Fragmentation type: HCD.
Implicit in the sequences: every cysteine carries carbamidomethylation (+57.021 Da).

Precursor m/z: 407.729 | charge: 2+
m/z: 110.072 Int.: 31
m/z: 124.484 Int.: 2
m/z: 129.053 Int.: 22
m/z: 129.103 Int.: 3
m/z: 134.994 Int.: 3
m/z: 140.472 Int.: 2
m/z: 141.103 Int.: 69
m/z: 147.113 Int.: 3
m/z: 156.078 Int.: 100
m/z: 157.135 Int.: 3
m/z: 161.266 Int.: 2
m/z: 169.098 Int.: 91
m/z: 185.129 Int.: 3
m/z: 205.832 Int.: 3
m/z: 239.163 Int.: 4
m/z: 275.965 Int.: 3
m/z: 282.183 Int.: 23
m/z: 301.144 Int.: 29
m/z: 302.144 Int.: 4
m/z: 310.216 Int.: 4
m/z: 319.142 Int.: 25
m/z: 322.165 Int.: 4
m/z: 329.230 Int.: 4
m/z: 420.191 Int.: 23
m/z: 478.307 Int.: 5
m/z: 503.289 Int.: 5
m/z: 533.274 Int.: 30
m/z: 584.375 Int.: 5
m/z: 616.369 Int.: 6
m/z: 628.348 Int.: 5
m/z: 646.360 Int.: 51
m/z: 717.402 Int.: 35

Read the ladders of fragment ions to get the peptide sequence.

The uncharged mass of the precursor at m/z 407.729 (2+) is 813.443 Da.

In the y series, reading runs from the C-terminus and begins at water plus a proton (19.018):
y1 156.078: +137.060 = H
y2 319.142: +163.064 = Y
y3 420.191: +101.049 = T
y4 533.274: +113.083 = L/I
y5 646.360: +113.086 = L/I
y6 717.402: +71.042 = A
Final y -> MH+: 97.05 = P

The b ladder begins at 1.007 (a proton) and is read from the N-terminus:
b2 169.098: +168.091 = maybe A + P; order not shown
b3 282.183: +113.085 = L/I

The match is the peptide PAILTYH. Its calculated mass is 813.438 Da. Note that the steps do not separate L from I.

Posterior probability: 0.99
Fragment assignments: 156.078 is y1+ | 319.142 is y2+ | 420.191 is y3+ | 533.274 is y4+ | 646.360 is y5+ | 717.402 is y6+ | 169.098 is b2+ | 282.183 is b3+ | 628.348 is y5-H2O+ | 478.307 is b5-H2O+ | 141.103 is a2+ | 157.135 is internal AI-CO | 185.129 is internal AI | 110.072 is Imm-H